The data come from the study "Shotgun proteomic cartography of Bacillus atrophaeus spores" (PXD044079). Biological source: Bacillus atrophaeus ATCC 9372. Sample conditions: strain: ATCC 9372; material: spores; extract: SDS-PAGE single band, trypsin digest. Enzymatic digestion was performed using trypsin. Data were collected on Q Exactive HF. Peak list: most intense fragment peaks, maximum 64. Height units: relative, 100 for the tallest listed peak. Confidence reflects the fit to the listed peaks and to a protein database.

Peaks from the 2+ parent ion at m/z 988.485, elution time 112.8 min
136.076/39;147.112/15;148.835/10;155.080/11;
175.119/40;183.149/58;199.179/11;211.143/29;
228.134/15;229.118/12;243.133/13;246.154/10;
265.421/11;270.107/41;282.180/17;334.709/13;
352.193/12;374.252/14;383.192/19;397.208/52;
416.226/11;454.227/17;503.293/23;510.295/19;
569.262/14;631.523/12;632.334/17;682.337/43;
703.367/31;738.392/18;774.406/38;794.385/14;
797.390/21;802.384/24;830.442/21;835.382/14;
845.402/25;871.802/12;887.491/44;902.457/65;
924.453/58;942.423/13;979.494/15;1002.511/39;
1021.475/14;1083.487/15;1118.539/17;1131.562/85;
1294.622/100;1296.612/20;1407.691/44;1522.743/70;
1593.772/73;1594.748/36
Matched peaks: [(175.12, "y1"), (246.15, "y2"), (374.25, "y3"), (503.29, "y4"), (632.33, "y5"), (703.37, "y6"), (774.41, "y7"), (887.49, "y8"), (1002.51, "y9"), (1131.56, "y10"), (1294.62, "y11"), (1407.69, "y12"), (1522.74, "y13"), (1593.77, "y14"), (797.39, "y14^2"), (902.46, "y16^2"), (270.11, "b3"), (383.19, "b4"), (454.23, "b5"), (569.26, "b6"), (682.34, "b7"), (845.40, "b8"), (183.15, "int(PI-28)"), (211.14, "int(PI)"), (229.12, "int(DL)"), (282.18, "int(PIA)"), (397.21, "int(DPIA)"), (136.08, "imm. Y")]
Possible sequences:
1) GDPIADLYEDIAAEEKAR - high, 99%
Modifications: none
Explained intensity: 71%
Cleavages seen: 16 of 17
Species: Bacillus atrophaeus
Measured neutral mass: 1974.955 Da
Residues whose order the peaks leave open: G1-D2